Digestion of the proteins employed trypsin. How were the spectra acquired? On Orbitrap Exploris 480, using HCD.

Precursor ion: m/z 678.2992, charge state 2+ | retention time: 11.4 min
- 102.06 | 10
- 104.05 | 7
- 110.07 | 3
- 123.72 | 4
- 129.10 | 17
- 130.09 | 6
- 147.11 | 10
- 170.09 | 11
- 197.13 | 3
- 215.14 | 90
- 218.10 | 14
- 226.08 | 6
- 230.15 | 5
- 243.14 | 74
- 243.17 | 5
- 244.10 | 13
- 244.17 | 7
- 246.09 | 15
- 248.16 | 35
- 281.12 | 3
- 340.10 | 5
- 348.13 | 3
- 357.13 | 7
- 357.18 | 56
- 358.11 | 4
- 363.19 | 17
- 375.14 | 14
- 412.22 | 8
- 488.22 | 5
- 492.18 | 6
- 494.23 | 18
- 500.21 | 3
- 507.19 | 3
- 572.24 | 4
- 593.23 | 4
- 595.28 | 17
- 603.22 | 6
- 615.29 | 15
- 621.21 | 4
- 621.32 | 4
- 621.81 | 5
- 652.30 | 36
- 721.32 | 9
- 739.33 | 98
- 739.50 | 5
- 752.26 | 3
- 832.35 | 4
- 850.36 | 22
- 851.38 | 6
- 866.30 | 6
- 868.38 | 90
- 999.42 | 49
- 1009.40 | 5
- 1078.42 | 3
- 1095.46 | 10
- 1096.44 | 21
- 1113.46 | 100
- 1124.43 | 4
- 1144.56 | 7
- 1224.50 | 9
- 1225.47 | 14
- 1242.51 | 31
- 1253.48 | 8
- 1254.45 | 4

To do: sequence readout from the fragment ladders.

A precursor at m/z 678.2992 with charge 2+ means a neutral mass of 1354.584 Da.

The y ladder begins at 19.018 (water plus a proton) and is read from the C-terminus:
y1 147.11: +128.09 = K
y2 248.16: +101.05 = T
y3 363.19: +115.03 = D
y4 494.23: +131.04 = M
y5 595.28: +101.05 = T
y6 652.30: +57.02 = G
y7 739.33: +87.03 = S
y8 868.38: +129.05 = E
y9 999.42: +131.04 = M
y10 1113.46: +114.04 = N
y11 1242.51: +129.05 = E
Between the last y ion and the whole peptide (MH+): 113.08 = L/I

The b ions, taken from the N-terminus, build up from a proton (1.007):
b2 243.14: +242.13 = possibly E + L/I, or K + N (order not shown)
b3 357.18: +114.04 = N
b4 488.22: +131.04 = M

The matched sequence, IENMESGTMDTK, has a theoretical mass of 1354.574 Da. Note that the steps do not separate L from I.

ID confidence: 99%
Matched peaks: 147.11 [y1 +K], 248.16 [y2 +T], 363.19 [y3 +D], 494.23 [y4 +M], 595.28 [y5 +T], 652.30 [y6 +G], 739.33 [y7 +S], 868.38 [y8 +E], 999.42 [y9 +M], 500.21 [y9^2], 1113.46 [y10 +N], 1242.51 [y11 +E], 243.14 [b2 +IE], 357.18 [b3 +N], 488.22 [b4 +M], 129.10 [y1-18], 130.09 [y1-17], 230.15 [y2-18], 721.32 [y7-18], 850.36 [y8-18], 1095.46 [y10-18], 1096.44 [y10-17], 1224.50 [y11-18], 215.14 [a2], 218.10 [int(NM-28)], 226.08 [int(EN-18)], 244.10 [int(EN)], 246.09 [int(NM)], 375.14 [int(ENM)], 102.06 [imm(E)], 104.05 [imm(M)]